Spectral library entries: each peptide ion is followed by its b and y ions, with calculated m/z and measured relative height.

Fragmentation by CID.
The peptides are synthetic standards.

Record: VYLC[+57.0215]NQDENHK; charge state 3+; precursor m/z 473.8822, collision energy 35
{147.113, 1} [y1+]; {263.139, 15} [b2+]; {264.132, 2} [y4++]; {284.172, 1} [y2+]; {321.646, 1} [y5++]
{376.223, 2} [b3+]; {385.675, 1} [y6++]; {398.215, 1} [y3+]; {442.696, 2} [y7++]; {522.712, 15} [y8++]
{527.257, 1} [y4+]; {536.254, 1} [b4+]; {579.254, 100} [y9++]; {637.267, 1} [b10++]; {642.284, 1} [y5+]
{650.297, 1} [b5+]; {660.786, 21} [y10++]; {770.343, 1} [y6+]; {778.355, 1} [b6+]; {884.386, 1} [y7+]
{893.382, 1} [b7+]; {1044.416, 1} [y8+]; {1136.468, 1} [b9+]

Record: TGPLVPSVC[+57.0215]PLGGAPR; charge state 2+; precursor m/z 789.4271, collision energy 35
{256.129, 1} [b3+]; {272.172, 1} [y2+]; {343.209, 1} [y3+]; {369.213, 4} [b4+]; {400.230, 1} [y4+]
{414.213, 1} [y8++]; {457.252, 1} [y5+]; {468.282, 27} [b5+]; {507.263, 1} [y10++]; {555.790, 2} [y11++]
{565.334, 1} [b6+]; {570.336, 1} [y6+]; {605.324, 1} [y12++]; {652.366, 1} [b7+]; {667.389, 2} [y7+]
{710.392, 6} [y14++]; {738.903, 1} [y15++]; {751.435, 2} [b8+]; {827.419, 4} [y8+]; {911.466, 1} [b9+]
{926.488, 1} [y9+]; {1008.518, 1} [b10+]; {1013.520, 1} [y10+]; {1110.572, 100} [y11+]; {1121.602, 1} [b11+]
{1178.624, 1} [b12+]; {1209.641, 2} [y12+]; {1235.645, 1} [b13+]; {1306.682, 1} [b14+]; {1322.725, 1} [y13+]
{1403.735, 1} [b15+]; {1419.778, 1} [y14+]

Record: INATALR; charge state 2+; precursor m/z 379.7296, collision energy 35
{175.119, 4} [y1+]; {228.134, 52} [b2+]; {230.648, 1} [y4++]; {266.166, 1} [y5++]; {288.203, 7} [y2+]
{299.171, 20} [b3+]; {323.188, 2} [y6++]; {359.240, 29} [y3+]; {400.219, 3} [b4+]; {460.288, 29} [y4+]
{471.256, 2} [b5+]; {531.325, 100} [y5+]; {584.340, 1} [b6+]; {645.368, 18} [y6+]

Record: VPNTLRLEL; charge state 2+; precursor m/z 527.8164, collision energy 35
{197.128, 3} [b2+]; {261.145, 1} [y2+]; {311.171, 1} [b3+]; {322.211, 1} [y5++]; {341.206, 1} [b6++]
{372.734, 1} [y6++]; {374.229, 1} [y3+]; {397.748, 2} [b7++]; {412.219, 2} [b4+]; {429.756, 2} [y7++]
{462.269, 23} [b8++]; {478.282, 100} [y8++]; {530.330, 1} [y4+]; {643.414, 7} [y5+]; {681.404, 3} [b6+]
{744.461, 6} [y6+]; {794.488, 3} [b7+]; {858.504, 14} [y7+]; {923.531, 2} [b8+]; {955.557, 4} [y8+]

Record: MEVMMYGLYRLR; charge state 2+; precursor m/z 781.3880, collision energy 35
{261.090, 10} [b2+]; {288.203, 2} [y2+]; {360.159, 18} [b3+]; {389.240, 2} [y6++]; {444.304, 2} [y3+]
{470.772, 2} [y7++]; {491.199, 6} [b4+]; {536.292, 7} [y8++]; {601.812, 12} [y9++]; {607.367, 6} [y4+]
{622.240, 3} [b5+]; {637.790, 2} [b10++]; {651.346, 100} [y10++]; {694.332, 2} [b11++]; {715.868, 12} [y11++]
{720.452, 4} [y5+]; {777.473, 1} [y6+]; {785.303, 1} [b6+]; {842.325, 1} [b7+]; {940.536, 11} [y7+]
{955.409, 1} [b8+]; {1071.577, 6} [y8+]; {1118.472, 1} [b9+]; {1202.617, 4} [y9+]; {1274.573, 11} [b10+]
{1301.686, 2} [y10+]; {1387.657, 14} [b11+]; {1430.728, 1} [y11+]

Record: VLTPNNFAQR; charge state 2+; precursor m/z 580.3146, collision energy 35
{175.119, 1} [y1+]; {213.160, 10} [b2+]; {303.178, 2} [y2+]; {314.207, 21} [b3+]; {318.167, 1} [y5++]
{374.215, 3} [y3+]; {375.188, 1} [y6++]; {411.260, 1} [b4+]; {423.714, 49} [y7++]; {474.238, 100} [y8++]
{521.283, 4} [y4+]; {525.303, 1} [b5+]; {530.780, 3} [y9++]; {635.326, 2} [y5+]; {639.346, 1} [b6+]
{749.369, 3} [y6+]; {786.414, 1} [b7+]; {846.422, 64} [y7+]; {857.452, 1} [b8+]; {947.469, 28} [y8+]
{985.510, 1} [b9+]; {1060.553, 1} [y9+]

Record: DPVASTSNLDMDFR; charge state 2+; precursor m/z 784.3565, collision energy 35
{312.155, 28} [b3+]; {322.187, 36} [y2+]; {383.193, 49} [b4+]; {437.214, 20} [y3+]; {455.708, 1} [y7++]
{470.225, 22} [b5+]; {499.224, 1} [y8++]; {568.255, 24} [y4+]; {571.272, 11} [b6+]; {593.264, 3} [y10++]
{658.304, 14} [b7+]; {678.317, 15} [y12++]; {683.282, 51} [y5+]; {726.843, 14} [y13++]; {772.347, 9} [b8+]
{796.366, 19} [y6+]; {885.431, 32} [b9+]; {910.409, 37} [y7+]; {997.441, 65} [y8+]; {1000.458, 16} [b10+]
{1098.488, 52} [y9+]; {1131.499, 15} [b11+]; {1185.521, 100} [y10+]; {1246.526, 26} [b12+]; {1256.558, 63} [y11+]
{1355.626, 6} [y12+]; {1393.594, 8} [b13+]; {1452.679, 1} [y13+]

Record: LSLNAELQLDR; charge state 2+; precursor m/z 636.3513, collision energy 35
{201.123, 8} [b2+]; {290.146, 30} [y2+]; {314.207, 3} [b3+]; {322.690, 1} [y5++]; {387.211, 1} [y6++]
{403.230, 54} [y3+]; {422.730, 1} [y7++]; {428.250, 21} [b4+]; {499.287, 18} [b5+]; {531.289, 72} [y4+]
{536.293, 71} [y9++]; {579.809, 12} [y10++]; {628.330, 23} [b6+]; {644.373, 67} [y5+]; {741.414, 13} [b7+]
{773.415, 100} [y6+]; {844.452, 74} [y7+]; {869.473, 19} [b8+]; {958.495, 81} [y8+]; {982.557, 17} [b9+]
{1071.579, 27} [y9+]; {1097.584, 13} [b10+]; {1158.611, 7} [y10+]

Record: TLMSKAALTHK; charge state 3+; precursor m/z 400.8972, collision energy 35
{147.113, 1} [y1+]; {193.113, 1} [y3++]; {215.139, 11} [b2+]; {249.655, 1} [y4++]; {281.157, 1} [b5++]
{284.172, 1} [y2+]; {285.174, 1} [y5++]; {316.675, 1} [b6++]; {320.692, 1} [y6++]; {346.180, 1} [b3+]
{352.194, 1} [b7++]; {385.219, 3} [y3+]; {428.256, 4} [y8++]; {433.212, 1} [b4+]; {459.260, 1} [b9++]
{493.776, 100} [y9++]; {498.303, 1} [y4+]; {527.789, 1} [b10++]; {550.318, 5} [y10++]; {561.307, 1} [b5+]
{569.341, 1} [y5+]; {632.344, 1} [b6+]; {640.378, 1} [y6+]; {703.381, 1} [b7+]; {768.473, 1} [y7+]
{816.465, 1} [b8+]; {855.505, 1} [y8+]; {917.512, 1} [b9+]